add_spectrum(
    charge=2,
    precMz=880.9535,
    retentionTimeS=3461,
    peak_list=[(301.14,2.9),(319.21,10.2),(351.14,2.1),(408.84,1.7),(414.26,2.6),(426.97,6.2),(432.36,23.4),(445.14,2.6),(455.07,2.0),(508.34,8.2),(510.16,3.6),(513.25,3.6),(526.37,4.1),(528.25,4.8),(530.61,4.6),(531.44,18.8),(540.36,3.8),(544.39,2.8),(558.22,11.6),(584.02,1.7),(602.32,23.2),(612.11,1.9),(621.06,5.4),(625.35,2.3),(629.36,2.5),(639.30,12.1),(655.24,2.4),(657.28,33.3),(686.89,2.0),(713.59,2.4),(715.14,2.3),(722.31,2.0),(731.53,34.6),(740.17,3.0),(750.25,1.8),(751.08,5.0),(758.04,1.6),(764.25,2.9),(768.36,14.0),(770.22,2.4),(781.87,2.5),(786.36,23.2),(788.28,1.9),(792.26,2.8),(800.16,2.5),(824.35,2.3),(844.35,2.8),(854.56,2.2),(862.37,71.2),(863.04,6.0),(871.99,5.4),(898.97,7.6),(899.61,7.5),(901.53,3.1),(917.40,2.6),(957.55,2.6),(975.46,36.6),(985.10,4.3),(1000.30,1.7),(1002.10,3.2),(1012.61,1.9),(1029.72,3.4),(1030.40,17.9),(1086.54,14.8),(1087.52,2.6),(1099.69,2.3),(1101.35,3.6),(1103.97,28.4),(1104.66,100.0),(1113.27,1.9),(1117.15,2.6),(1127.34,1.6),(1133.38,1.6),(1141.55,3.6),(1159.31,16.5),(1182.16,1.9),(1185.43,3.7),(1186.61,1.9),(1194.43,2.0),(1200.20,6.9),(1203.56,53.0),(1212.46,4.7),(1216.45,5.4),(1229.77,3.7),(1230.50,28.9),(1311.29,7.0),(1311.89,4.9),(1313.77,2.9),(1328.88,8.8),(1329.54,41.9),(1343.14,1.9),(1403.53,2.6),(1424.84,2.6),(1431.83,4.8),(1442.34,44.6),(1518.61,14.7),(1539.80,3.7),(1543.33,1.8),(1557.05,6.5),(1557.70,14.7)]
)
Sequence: LESDLVEIMEAVIDGK
Reliability: high
PTMs: none; Precursor mass error: +0.6 ppm; Backbone bonds with an ion: 12 of 15; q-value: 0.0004; From protein: Phosphoribosylamine--glycine ligase (purD, A0ABY6HIW1); Organism: Acetobacterium wieringae; Precursor neutral mass: 1759.892 Da
Assigned peaks: {"y3-H2O": 301.14, "y3": 319.21, "y4-H2O": 414.26, "y4": 432.36, "b4": 445.14, "y5-H2O": 513.25, "y5": 531.44, "b5-H2O": 540.36, "b5": 558.22, "y6": 602.32, "a6": 629.36, "b6-H2O": 639.30, "b6": 657.28, "y7": 731.53, "b7-H2O": 768.36, "b7": 786.36, "y8-H2O": 844.35, "y8": 862.37, "precursor-H2O++": 871.99, "b8": 899.61, "y9-H2O": 957.55, "y9": 975.46, "b9": 1030.40, "y10-H2O": 1086.54, "y10": 1104.66, "b10-H2O": 1141.55, "b10": 1159.31, "y11": 1203.56, "b11-H2O": 1212.46, "b11": 1230.50, "b12": 1329.54, "y14": 1518.61, "b14-H2O": 1539.80, "b14": 1557.70}

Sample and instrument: Species in the dataset: Acetobacterium wieringae and Anaerotignum neopropionicum DSM 3847. Conditions of this sample: strain: Acetobacterium wieringae strain JM + Anaerotignum neopropionicum DSM 3847; material: cell pellet; treatment: carbon monoxide with 20 mM acetate; medium: basal medium with 1 mM formate, 0.1 g/L yeast extract, 20 mM acetate, CO/N2/CO2 (50:30:20) headspace; time: day 4; extract: SDS lysate, in-gel trypsin digest; fraction: gel slice 2. Enzymatic digestion was performed using trypsin. Instrument and fragmentation method: LTQ Orbitrap, CID. Fragment tolerance: 0.5 m/z.